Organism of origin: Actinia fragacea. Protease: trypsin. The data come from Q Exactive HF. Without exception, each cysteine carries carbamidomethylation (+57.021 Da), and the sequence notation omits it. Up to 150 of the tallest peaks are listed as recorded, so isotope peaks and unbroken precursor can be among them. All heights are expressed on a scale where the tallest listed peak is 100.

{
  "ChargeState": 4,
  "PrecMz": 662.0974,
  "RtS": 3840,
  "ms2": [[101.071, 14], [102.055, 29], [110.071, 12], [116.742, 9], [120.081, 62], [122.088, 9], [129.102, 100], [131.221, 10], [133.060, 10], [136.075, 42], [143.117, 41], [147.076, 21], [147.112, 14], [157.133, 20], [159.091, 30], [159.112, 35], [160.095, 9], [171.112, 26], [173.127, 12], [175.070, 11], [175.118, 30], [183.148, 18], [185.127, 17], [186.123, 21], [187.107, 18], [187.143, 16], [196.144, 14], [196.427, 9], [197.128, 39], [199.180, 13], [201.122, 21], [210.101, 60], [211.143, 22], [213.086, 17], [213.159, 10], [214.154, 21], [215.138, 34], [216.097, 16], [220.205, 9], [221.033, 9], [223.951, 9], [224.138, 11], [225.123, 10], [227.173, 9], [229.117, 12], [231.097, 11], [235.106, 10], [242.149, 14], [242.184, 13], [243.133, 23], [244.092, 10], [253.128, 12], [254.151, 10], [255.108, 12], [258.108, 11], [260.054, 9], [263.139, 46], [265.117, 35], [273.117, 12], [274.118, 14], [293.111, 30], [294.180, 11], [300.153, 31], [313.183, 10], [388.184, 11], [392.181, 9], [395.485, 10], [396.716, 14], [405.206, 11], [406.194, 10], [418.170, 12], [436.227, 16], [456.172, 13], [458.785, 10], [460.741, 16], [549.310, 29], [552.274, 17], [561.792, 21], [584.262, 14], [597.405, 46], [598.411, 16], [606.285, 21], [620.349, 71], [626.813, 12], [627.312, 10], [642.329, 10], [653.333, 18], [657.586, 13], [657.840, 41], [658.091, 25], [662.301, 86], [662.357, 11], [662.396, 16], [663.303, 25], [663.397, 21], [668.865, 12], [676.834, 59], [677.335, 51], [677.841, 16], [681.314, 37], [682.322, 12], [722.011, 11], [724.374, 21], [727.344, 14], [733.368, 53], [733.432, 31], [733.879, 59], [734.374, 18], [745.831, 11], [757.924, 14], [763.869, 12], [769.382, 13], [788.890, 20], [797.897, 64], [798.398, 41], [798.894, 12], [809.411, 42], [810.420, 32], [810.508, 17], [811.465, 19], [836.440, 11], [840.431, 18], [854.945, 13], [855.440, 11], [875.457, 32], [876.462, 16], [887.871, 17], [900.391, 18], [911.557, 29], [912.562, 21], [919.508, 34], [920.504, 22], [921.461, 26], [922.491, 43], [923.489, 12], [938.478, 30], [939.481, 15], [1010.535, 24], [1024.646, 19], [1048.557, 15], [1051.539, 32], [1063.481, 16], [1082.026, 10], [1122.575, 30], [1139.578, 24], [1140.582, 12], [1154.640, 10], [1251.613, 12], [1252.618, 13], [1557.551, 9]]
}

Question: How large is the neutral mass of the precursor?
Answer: The calculation (m/z − 1.00728) × 4 returns 2644.360 Da.

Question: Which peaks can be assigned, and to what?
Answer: y1 +R = 175.118; y4 +EFT = 552.274; y5 +E = 681.314; y6 +K = 809.411; y6++ = 405.206; y7 +L = 922.491; y8 +E = 1051.539; y9 +A = 1122.575; y9++ = 561.792; y10 +E = 1251.613; y11++ +T = 676.834; y12++ +L = 733.368; y13++ +E = 797.897; y18++ = 1082.026; b2 +QL = 242.149; b8 = 938.478; y12-H2O++ = 724.374; y13-H2O++ = 788.890; b2-H2O = 224.138; b2-NH3 = 225.123; b7-H2O++ = 396.716; b8-NH3 = 921.461; b8-H2O++ = 460.741; a1 = 101.071; a2 = 214.154; parent-H2O++++ = 657.586; parent-NH3++++ = 657.840; int PDDQ = 456.172; immonium E = 102.055; immonium F = 120.081; parent-NH3++++ 13C = 658.091; y11++ 13C = 677.335; y11++ 13C2 = 677.841; y5 13C = 682.322; y13++ 13C = 798.398; y13++ 13C2 = 798.894; y6 13C = 810.420; y7 13C = 923.489; b8 13C = 939.481; y10 13C = 1252.618

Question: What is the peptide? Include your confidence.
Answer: {"QLIKPDDQLELTEAELKEEFTR": "99%"}

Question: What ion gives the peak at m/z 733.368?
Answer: The peak at m/z 733.368 is assigned to y12++, which represents the last 12 residues (LTEAELKEEFTR), charge 2+.

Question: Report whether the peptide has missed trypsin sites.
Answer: The count is 1, after K17.

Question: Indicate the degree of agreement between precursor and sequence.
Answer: The deviation from the calculated m/z of 662.0972 is +0.3 ppm.

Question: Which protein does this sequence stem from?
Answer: Dynein intermediate chain 2, ciliary-like (LOC116287389, A0A6P8HB73, Actinia tenebrosa), residues 58 to 79.